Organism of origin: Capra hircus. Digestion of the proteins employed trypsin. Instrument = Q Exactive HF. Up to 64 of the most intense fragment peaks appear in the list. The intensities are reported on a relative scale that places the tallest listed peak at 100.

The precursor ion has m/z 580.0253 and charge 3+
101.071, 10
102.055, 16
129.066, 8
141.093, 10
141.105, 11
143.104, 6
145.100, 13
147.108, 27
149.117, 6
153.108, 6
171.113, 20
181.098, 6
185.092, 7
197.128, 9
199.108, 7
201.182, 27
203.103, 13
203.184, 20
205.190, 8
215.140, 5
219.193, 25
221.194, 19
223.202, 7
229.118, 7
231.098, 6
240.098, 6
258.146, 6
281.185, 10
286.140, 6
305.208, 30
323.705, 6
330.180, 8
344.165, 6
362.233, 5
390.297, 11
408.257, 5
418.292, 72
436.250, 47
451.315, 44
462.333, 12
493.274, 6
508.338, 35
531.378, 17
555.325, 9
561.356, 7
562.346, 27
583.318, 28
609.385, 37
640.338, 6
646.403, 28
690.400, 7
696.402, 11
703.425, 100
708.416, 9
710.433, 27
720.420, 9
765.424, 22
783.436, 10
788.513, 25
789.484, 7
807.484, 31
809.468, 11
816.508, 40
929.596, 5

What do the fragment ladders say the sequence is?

Precursor m/z = 580.0253, charge = 3+, neutral mass = 1737.054 Da.

y ions in order from the C-terminus, measured from water plus a proton (19.018):
y1 451.315: +432.297 = K(+304.21)
y3 708.416: +257.101 = a mass that would fit A + W, or C(+57.02) + P, or E + Q
y4 809.468: +101.052 = T
Last y -> MH+ (whole peptide): 928.59 = a gap that this step does not resolve

Beginning at a proton (1.007), read the b ions from the N-terminus:
b1 418.292: +417.285 = L/I with the terminal +304.21
b2 531.378: +113.086 = L/I
b3 646.403: +115.025 = D
b4 703.425: +57.022 = G
b5 816.508: +113.083 = L/I
b6 929.596: +113.088 = L/I

Result: (+304.21)-LLDGLLT[gap 257.101]K(+304.21), incomplete where a mass is shown. L = Leu or Ile.

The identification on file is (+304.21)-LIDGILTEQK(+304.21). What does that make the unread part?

257.101 = EQ (calculated 257.101)
Whole peptide: calculated 1737.050 Da, measured 1737.054.

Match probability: 99%
Interpreted peaks: {"immonium Q": 101.071, "immonium E": 102.055, "IDG internal": 286.140, "a1": 390.297, "b1": 418.292, "y1": 451.315, "b2": 531.378, "y2-NH3": 562.346, "b3": 646.403, "y3-H2O": 690.400, "b4": 703.425, "y3": 708.416, "a5": 788.513, "y4": 809.468, "b5": 816.508, "b6": 929.596}